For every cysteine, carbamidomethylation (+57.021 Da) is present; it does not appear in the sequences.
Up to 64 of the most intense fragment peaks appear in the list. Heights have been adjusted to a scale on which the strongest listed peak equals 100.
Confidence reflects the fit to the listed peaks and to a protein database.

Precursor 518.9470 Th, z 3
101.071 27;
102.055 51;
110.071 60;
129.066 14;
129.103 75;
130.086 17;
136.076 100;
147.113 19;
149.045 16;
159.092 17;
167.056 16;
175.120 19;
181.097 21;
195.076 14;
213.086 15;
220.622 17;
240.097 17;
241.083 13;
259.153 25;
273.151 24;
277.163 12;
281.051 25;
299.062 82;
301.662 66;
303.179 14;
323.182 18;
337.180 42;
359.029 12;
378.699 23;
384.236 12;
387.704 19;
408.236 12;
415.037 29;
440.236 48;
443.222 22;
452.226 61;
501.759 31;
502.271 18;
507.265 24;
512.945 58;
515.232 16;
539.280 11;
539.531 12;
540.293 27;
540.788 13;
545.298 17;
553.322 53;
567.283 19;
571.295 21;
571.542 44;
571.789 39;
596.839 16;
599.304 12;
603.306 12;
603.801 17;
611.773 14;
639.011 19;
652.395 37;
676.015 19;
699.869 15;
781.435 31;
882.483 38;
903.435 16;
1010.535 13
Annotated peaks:
  175.120 y1 +R
  303.179 y2 +Q
  440.236 y3 +H
  220.622 y3^2+
  553.322 y4 +L
  277.163 y4^2+
  652.395 y5 +V
  781.435 y6 +E
  882.483 y7 +T
  1010.535 y9 +GA
  699.869 y13^2+
  408.236 b4
  545.298 b5 +H
  273.151 b5^2+
  301.662 b6^2+ +G
  337.180 b7^2+ +A
  387.704 b8^2+ +T
  903.435 b9 +E
  452.226 b9^2+
  501.759 b10^2+ +V
  378.699 b8-H2O^2+
  443.222 b9-H2O^2+
  512.945 p-H2O^3+
  129.066 internal GA
  101.071 Imm-Q
  102.055 Imm-E
  110.071 Imm-H
Likeliest peptide: RPPGHGATEVLHQR
Certainty: 99%
Mods: none
Chemical formula: C66H107N25O19
Calculated monoisotopic mass: 1553.8175 Da
Error: +1.1 ppm
Explained intensity: 48%
Backbone bonds with an ion: 11 of 13
Precursor neutral mass: 1553.819 Da
Order taken from the database: P2-G4

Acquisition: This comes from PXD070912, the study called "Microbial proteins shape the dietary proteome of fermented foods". Sample details: material: tempeh; extract: SDS lysate, S-Trap tryptic peptides. The protease used was trypsin. The peptide ions were fragmented by HCD; the mass spectrometer was Orbitrap Exploris 480.